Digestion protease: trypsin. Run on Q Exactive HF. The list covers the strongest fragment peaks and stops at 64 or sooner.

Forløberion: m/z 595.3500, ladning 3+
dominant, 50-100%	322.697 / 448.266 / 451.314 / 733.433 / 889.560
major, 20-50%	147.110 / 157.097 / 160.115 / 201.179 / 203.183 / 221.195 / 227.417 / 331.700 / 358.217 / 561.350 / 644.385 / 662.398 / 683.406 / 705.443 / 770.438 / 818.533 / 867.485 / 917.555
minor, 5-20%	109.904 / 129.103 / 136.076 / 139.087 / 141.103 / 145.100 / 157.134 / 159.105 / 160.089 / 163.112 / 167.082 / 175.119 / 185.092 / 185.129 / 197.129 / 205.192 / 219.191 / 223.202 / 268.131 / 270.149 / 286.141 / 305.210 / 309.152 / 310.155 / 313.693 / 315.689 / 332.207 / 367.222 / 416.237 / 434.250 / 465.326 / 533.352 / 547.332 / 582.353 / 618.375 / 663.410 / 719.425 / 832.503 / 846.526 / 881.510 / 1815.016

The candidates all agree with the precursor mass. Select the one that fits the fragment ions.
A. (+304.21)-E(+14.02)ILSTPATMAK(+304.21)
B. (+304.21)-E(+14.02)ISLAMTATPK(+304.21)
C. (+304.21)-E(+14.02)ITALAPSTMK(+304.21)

C, namely (+304.21)-E(+14.02)ITALAPSTMK(+304.21). b and y ions that find a matching peak: 3 for A, 4 for B and 12 for C.

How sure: 0.90
Marked peaks: {"451.314": "y(1)", "582.353": "y(2)", "683.406": "y(3)", "770.438": "y(4)", "867.485": "y(5)", "434.250": "y(5)++", "448.266": "b(1)", "561.350": "b(2)", "662.398": "b(3)", "733.433": "b(4)", "846.526": "b(5)", "917.555": "b(6)", "644.385": "b(3)-H2O", "533.352": "a(2)", "705.443": "a(4)", "889.560": "a(6)", "305.210": "tag ion"}